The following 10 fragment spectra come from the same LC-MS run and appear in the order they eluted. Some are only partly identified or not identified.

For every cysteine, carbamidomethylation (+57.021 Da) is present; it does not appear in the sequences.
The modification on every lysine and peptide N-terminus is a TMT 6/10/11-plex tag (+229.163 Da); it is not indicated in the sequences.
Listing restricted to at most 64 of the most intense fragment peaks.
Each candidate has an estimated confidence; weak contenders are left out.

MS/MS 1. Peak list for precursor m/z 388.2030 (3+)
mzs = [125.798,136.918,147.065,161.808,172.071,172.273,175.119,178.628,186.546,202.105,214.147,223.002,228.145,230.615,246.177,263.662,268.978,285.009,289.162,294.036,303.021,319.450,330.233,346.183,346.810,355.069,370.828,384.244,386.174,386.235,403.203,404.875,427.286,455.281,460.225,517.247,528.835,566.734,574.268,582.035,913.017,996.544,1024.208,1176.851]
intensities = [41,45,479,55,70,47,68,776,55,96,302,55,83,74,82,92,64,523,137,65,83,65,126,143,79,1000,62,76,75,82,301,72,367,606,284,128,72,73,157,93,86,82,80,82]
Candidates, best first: {"GGWGGGGGGGGR picked at isotope +2": 0.90}
Labelled peaks:
403.203  y5+
460.225  y6+
574.268  y8+
346.183  y4+
289.162  y3+
517.247  y7+
202.105  y5++
386.174  y5-NH3+
230.615  y6++
175.119  y1+

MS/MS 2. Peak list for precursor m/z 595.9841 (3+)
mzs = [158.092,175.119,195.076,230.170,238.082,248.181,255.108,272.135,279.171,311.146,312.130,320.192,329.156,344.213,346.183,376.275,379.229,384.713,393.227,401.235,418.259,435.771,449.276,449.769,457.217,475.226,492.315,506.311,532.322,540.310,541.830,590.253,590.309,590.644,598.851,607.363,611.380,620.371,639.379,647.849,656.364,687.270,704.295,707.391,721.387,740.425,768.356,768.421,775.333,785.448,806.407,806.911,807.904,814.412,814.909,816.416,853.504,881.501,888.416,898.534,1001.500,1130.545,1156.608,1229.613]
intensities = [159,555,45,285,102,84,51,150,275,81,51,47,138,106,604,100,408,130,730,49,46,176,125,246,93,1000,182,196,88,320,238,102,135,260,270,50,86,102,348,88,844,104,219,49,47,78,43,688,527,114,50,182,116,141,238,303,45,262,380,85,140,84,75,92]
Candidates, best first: {"NGRVEIIANDQ[Deamidated]GNR": 0.99}
Labelled peaks:
475.226  y4+
656.364  b10++
393.227  b5++
768.421  b5-NH3+
346.183  y3+
175.119  y1+
775.333  y7+
888.416  y8+
639.379  b4-NH3+
540.310  b3-NH3+
230.170  whole tag
279.171  b3++
598.851  b9++
881.501  b6-NH3+
590.644  prec-NH3+++ 13C
449.769  b6++
541.830  b8++
704.295  y6+
506.311  b7++
158.092  y1-NH3+
272.135  y2-NH3+
1001.500  y9+
329.156  y3-NH3+
590.309  prec-NH3+++
384.713  b5-NH3++
785.448  b5+
344.213  b1+
687.270  y6-NH3+
590.253  y5+
457.217  y4-H2O+
1229.613  y11+
647.849  b10-NH3++
898.534  b6+
1130.545  y10+
401.235  b2+
320.192  b4-NH3++

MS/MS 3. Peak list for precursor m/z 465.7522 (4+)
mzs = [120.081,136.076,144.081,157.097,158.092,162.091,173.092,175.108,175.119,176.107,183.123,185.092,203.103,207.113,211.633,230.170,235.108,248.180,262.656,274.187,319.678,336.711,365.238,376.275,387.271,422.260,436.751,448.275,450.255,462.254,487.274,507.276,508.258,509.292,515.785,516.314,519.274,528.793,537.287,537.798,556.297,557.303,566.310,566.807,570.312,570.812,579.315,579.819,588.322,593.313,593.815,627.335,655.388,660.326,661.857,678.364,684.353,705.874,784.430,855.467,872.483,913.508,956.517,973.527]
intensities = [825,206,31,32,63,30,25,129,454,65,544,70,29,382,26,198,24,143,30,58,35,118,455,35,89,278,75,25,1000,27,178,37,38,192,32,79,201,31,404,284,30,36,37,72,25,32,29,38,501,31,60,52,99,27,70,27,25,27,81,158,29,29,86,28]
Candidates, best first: {"GYSFTTTAEREIVR picked at isotope +1": 0.99}
Labelled peaks:
450.255  b2+
120.081  imm. F
588.322  y10++
175.119  y1+
537.287  b3+
207.113  int(SF-CO)
537.798  y9++
422.260  a2+
136.076  imm. Y
519.274  b3-H2O+
230.170  whole tag
509.292  a3+
487.274  y8++
855.467  y7-NH3+
175.108  int(TT-CO)
336.711  y5++
655.388  y5-NH3+
387.271  y3+
956.517  y8-NH3+
784.430  y6-NH3+
516.314  y4+
436.751  y7++
661.857  y11++
185.092  int(TT-H2O)
158.092  y1-NH3+
274.187  y2+
579.819  y10-H2O++ 13C
528.793  y9-H2O++
203.103  int(TT)
579.315  y10-H2O++
173.092  int(TA)
684.353  b4+
235.108  int(SF)

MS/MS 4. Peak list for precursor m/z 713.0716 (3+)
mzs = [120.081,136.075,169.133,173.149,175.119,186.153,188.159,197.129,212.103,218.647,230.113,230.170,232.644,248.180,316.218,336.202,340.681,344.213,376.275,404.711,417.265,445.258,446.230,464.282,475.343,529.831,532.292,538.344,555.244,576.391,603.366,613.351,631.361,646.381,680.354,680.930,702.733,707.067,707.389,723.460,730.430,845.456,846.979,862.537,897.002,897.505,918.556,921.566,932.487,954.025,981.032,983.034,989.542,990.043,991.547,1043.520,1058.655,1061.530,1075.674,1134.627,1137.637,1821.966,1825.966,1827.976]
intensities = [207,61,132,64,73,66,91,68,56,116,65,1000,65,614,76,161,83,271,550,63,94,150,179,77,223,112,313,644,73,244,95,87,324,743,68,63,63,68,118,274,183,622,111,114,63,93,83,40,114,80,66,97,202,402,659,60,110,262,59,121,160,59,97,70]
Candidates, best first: {"NTSVVDSEPVRFTVK picked at isotope +1": 0.99}
Labelled peaks:
230.170  whole tag
646.381  y9++
538.344  y7++
845.456  b6+
376.275  y1+
631.361  b4+
532.292  b3+
723.460  y4+
344.213  b1+
1061.530  b8+
576.391  y3+
475.343  y2+
120.081  imm. F
730.430  b5+
445.258  b2+
169.133  int(PV-CO)
932.487  b7+
862.537  y5-NH3+
529.831  y7-NH3++
1058.655  y7-NH3+
603.366  a4+
417.265  a2+
897.505  y14++ 13C
613.351  b4-H2O+
316.218  a1+
197.129  int(PV)
707.067  prec-NH3+++
897.002  y14++
1043.520  b8-H2O+
1075.674  y7+

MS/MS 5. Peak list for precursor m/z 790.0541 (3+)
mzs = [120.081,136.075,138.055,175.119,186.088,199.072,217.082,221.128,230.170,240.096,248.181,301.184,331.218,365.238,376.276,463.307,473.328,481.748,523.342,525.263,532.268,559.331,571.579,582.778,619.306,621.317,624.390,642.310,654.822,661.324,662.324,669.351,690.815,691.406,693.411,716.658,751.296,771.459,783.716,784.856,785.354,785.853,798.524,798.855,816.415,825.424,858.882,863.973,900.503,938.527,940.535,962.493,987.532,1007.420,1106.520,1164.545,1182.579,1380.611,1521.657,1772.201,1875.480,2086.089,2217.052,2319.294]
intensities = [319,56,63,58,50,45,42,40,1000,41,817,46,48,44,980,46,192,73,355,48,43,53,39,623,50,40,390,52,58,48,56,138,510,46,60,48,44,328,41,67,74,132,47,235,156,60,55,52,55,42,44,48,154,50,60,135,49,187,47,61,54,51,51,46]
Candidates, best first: {"GGREGFESDTDSEFTFK picked at isotope +1": 0.99}
Labelled peaks:
230.170  whole tag
376.276  y1+
582.778  b9++
690.815  b11++
624.390  y3+
523.342  y2+
771.459  y4+
120.081  imm. F
798.855  b13++
1380.611  b11+
816.415  b6-NH3+
987.532  y6+
669.351  b5-NH3+
1164.545  b9+
481.748  b7++
900.503  y5+
962.493  b7+
525.263  b8++
199.072  int(ES-H2O)
217.082  int(ES)
783.716  prec-H2O+++

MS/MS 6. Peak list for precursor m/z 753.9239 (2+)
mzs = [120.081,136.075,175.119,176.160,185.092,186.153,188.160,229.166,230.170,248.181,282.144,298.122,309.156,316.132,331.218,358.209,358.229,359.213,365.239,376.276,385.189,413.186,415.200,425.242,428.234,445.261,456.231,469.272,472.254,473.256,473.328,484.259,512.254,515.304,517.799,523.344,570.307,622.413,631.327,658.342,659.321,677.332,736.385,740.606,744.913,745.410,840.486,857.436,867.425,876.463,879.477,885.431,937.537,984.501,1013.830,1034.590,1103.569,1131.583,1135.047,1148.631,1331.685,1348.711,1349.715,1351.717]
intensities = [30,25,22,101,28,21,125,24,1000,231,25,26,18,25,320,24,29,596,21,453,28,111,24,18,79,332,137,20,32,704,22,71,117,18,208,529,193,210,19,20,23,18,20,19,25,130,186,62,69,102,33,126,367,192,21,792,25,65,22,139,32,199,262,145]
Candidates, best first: {"ENPPSMVFK": 0.99}
Labelled peaks:
230.170  whole tag
1034.590  y7+
473.256  b2+
359.213  b1+
523.344  y2+
376.276  y1+
937.537  y6+
445.261  a2+
331.218  a1+
622.413  y3+
517.799  y7++
570.307  b3+
984.501  b7+
840.486  y5+
1148.631  y8+
456.231  b2-NH3+
745.410  prec-NH3++
885.431  b6+
512.254  int(PPSMV)
413.186  int(PPSM)
867.425  b6-H2O+
857.436  a6+
120.081  imm. F
185.092  int(PS)
298.122  int(PSM-H2O)
316.132  int(PSM)
744.913  prec-H2O++
282.144  int(PPS)
415.200  int(PSMV)
659.321  int(PPSMVF)
736.385  b5-H2O+
469.272  y6++
309.156  int(NPP)

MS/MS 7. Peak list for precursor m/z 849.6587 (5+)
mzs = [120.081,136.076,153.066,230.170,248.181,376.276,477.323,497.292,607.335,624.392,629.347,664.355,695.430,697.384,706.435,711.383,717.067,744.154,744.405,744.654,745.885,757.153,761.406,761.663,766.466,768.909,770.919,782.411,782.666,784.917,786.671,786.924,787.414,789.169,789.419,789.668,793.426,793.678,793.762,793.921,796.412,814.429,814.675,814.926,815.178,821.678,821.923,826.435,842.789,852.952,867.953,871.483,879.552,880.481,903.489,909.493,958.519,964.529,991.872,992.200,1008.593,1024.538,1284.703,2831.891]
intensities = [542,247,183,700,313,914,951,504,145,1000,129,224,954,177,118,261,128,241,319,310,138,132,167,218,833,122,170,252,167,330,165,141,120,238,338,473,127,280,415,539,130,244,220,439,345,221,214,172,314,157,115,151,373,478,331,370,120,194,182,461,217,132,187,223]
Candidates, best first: {"YAGKDGYNYTLSKTEFLSFM[Oxidation]NTELAAFTK picked at isotope +1": 0.95}
Labelled peaks:
624.392  y3+
695.430  y4+
477.323  y2+
376.276  y1+
766.466  y5+
230.170  whole tag
120.081  imm. F
497.292  b5++
880.481  b17+++
793.762  b15+++
879.552  y6+
909.493  b18+++
842.789  b16+++
136.076  imm. Y
664.355  b8++
1008.593  y7+
852.952  b11++
607.335  b7++
745.885  b9++
796.412  b10++
717.067  b13+++
958.519  b19+++
787.414  b10-H2O++

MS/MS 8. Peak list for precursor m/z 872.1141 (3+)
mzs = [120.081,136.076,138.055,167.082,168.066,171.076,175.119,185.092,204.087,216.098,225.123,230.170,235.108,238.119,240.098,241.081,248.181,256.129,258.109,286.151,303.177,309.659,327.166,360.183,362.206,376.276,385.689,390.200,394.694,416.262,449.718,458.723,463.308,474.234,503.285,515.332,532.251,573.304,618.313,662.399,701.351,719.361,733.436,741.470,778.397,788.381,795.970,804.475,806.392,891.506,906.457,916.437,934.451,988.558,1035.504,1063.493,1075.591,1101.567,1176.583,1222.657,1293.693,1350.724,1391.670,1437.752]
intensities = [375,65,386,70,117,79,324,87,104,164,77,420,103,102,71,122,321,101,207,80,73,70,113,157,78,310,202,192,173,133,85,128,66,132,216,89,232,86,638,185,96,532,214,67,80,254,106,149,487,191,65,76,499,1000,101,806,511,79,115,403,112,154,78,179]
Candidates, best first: {"CLDTSQELSGAFSPSAAFVLQR picked at isotope +1": 0.99}
Labelled peaks:
988.558  y9+
1063.493  b7+
618.313  b3+
719.361  b4+
1075.591  y10+
934.451  b6+
806.392  b5+
230.170  whole tag
1222.657  y11+
120.081  imm. F
175.119  y1+
788.381  b5-H2O+
503.285  b2+
733.436  y6+
258.109  int(QE)
390.200  b1+
891.506  y8+
662.399  y5+
1437.752  y14+
216.098  int(SQ)
1350.724  y13+
804.475  y7+
416.262  y3+
474.234  int(PSAAF)
1176.583  b8+
327.166  int(PSAA)
1293.693  y12+
235.108  int(FS)
238.119  int(PSA-H2O)
256.129  int(PSA)
1035.504  a7+
701.351  b4-H2O+
515.332  y4+
185.092  int(SP)
573.304  int(PSAAFV)
286.151  y2-NH3+
778.397  a5+
1391.670  b11+
362.206  a1+
916.437  b6-H2O+
303.177  y2+
240.098  int(QE-H2O)
167.082  int(SP-H2O)
906.457  a6+

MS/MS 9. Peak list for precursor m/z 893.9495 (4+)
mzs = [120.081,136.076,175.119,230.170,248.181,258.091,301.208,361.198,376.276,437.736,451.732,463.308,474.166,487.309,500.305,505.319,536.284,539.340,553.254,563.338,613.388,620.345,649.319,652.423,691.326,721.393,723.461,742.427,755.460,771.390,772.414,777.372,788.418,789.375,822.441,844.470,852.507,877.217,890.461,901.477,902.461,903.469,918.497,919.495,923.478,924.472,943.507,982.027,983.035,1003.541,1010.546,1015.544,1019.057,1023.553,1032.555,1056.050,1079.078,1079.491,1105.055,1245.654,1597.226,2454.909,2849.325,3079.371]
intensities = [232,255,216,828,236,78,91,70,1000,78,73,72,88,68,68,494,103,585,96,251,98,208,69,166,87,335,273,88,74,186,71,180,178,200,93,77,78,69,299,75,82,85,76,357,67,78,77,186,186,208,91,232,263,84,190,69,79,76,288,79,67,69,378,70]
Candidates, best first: {"AQALEELTGFRELFQTPCTDN[Deamidated]PTTDEK picked at isotope +2": 0.75, "AQALEELTGFRELFQTPCTDNPTTDEK picked at isotope +3": 0.15}
The 1 Da shift has two readings: isotope or deamidation.
Labelled peaks for the first candidate:
376.276  y1+
230.170  whole tag
505.319  y2+
919.495  y6+
721.393  y4+
120.081  imm. F
620.345  y3+
1032.555  b16++
982.027  b15++
613.388  b4+
822.441  y5+
301.208  b1+
474.166  int(PCTD)
742.427  b5+
903.469  y6-NH3+ 13C
1023.553  b16-H2O++
902.461  y6-NH3+
844.470  b13++
901.477  y6-H2O+
361.198  y4++
487.309  y2-H2O+
500.305  b3+

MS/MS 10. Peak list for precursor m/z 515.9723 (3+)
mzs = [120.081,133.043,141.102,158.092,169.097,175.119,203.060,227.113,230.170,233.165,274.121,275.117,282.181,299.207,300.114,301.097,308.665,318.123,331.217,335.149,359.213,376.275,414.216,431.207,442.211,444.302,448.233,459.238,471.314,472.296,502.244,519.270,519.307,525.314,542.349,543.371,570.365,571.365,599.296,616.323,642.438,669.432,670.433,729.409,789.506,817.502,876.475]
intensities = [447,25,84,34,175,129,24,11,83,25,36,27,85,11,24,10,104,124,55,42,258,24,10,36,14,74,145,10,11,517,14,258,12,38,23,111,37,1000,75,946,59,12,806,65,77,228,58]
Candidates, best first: {"ELVVFLPALCR": 0.99}
Labelled peaks:
571.365  b3+
616.323  y5+
670.433  b4+
472.296  b2+
120.081  imm. F
519.270  y4+
359.213  b1+
817.502  b5+
169.097  int(PA)
448.233  y3+
175.119  y1+
318.123  y2-NH3+
543.371  a3+
308.665  y5++
282.181  int(LPA)
141.102  int(PA-CO)
230.170  whole tag
789.506  a5+
599.296  y5-NH3+
444.302  a2+
729.409  y6+
642.438  a4+
876.475  y7+
331.217  a1+
335.149  y2+
274.121  int(LC)
431.207  y3-NH3+
158.092  y1-NH3+
133.043  imm. C(cam)
502.244  y4-NH3+
442.211  int(PALC)

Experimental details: Organism(s): Homo sapiens. Digestion of the proteins employed trypsin. The spectra come from Q Exactive, and fragmentation was by HCD.